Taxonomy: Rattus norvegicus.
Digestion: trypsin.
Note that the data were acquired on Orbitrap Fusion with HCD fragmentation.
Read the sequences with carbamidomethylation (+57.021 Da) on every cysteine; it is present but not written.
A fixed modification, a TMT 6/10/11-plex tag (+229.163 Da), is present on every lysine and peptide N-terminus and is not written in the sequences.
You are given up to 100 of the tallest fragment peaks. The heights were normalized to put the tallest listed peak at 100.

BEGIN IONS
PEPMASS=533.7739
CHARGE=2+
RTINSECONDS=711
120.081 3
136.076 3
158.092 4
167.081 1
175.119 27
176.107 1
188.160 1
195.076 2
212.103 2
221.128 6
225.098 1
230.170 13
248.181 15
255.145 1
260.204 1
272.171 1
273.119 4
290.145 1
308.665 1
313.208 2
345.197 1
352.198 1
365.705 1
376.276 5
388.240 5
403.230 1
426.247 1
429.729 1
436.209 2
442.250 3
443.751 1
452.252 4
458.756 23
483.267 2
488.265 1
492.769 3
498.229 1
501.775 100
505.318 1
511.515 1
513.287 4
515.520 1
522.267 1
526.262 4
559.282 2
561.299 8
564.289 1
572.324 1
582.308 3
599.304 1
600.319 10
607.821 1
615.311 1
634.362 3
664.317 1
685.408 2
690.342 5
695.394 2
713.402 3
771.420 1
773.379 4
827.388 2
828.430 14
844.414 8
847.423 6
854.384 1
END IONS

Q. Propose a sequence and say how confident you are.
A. M[+15.9949]EASIDR
Est. probability: 99%

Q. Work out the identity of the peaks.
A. y1-NH3 (158.092), y1 (175.119), intact tag (230.170), y2-NH3 (273.119), y2 (290.145), y3 (403.230), b2-CH4SO (442.250), p-CH4SO^2 (501.775), b3-CH4SO (513.287), y5 (561.299), b4-CH4SO (600.319), b4 (664.317), y6 (690.342), b5-CH4SO (713.402), b6-CH4SO (828.430)

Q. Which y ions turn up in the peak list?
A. y1, y2, y3, y5 and y6.

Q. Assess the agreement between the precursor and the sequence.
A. Theoretical m/z 533.7737; mass error +0.5 ppm.

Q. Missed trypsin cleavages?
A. Zero missed sites.

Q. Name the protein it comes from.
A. Guanine nucleotide-binding protein subunit gamma (Gng2, A6KKL4), residues 21 to 27.